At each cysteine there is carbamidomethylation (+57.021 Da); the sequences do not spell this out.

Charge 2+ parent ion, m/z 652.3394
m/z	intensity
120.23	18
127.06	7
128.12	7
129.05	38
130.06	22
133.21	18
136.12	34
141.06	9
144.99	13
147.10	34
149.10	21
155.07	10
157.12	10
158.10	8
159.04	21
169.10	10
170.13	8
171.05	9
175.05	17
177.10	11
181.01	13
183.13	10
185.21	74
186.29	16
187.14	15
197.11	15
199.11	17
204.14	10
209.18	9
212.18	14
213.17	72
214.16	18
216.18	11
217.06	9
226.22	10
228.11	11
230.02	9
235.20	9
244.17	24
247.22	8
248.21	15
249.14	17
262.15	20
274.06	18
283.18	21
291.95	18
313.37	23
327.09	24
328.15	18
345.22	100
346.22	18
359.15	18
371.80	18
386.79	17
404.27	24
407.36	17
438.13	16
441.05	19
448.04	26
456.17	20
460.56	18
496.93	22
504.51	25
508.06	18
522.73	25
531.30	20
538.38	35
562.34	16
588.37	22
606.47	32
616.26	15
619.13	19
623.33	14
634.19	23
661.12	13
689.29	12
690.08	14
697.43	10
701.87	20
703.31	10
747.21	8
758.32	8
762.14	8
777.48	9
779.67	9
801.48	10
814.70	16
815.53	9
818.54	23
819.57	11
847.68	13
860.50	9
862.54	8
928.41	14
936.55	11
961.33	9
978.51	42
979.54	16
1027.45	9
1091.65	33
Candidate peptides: {"IVICETGWPTK": "99%"}
Calculated monoisotopic mass: 1302.6642 Da; Precursor mass error: +0.0 ppm; Explained intensity: 26%; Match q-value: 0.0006; Organism: Fusarium oxysporum
Peak identities: 147.10 y1, 159.04 W immonium, 185.21 a2, 213.17 b2, 248.21 y2, 345.22 y3, 531.30 y4, 588.37 y5, 818.54 y7, 819.57 y7 M+1, 978.51 y8, 979.54 y8 M+1, 1091.65 y9

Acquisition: Sampled organism(s): Fusarium oxysporum f. sp. lycopersici 4287. Sample details: strain: 4287; extract: secreted proteins, 3 kDa cutoff concentrate, in-gel trypsin digest. Protease for the digest: trypsin. Note that the instrument was LTQ Orbitrap Elite. Fragment m/z values are accurate only to about 0.5.